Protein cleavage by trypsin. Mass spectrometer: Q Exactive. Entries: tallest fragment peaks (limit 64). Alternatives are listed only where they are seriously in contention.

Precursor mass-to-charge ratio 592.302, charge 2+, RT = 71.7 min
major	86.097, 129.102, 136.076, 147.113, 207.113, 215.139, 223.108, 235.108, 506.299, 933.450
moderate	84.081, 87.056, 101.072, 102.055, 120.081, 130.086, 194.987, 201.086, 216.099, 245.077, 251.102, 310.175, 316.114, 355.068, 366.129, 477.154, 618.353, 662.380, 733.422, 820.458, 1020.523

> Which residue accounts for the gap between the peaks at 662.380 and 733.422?
The gap amounts to 71.042; the matching residue is alanine (A) at residue mass 71.037.

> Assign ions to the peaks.
imm(K-NH3) (84.08), imm(E) (102.06), y1-H2O (129.10), y1-NH3 (130.09), imm(Y) (136.08), y1 (147.11), int AE (201.09), a2 (207.11), int SAG (216.10), b2 (235.11), y2 (310.18), y4 (506.30), y6 (662.38), y7 (733.42), y8 (820.46), y10 (1020.52)

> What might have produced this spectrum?
YAESAGVPVYK - almost certain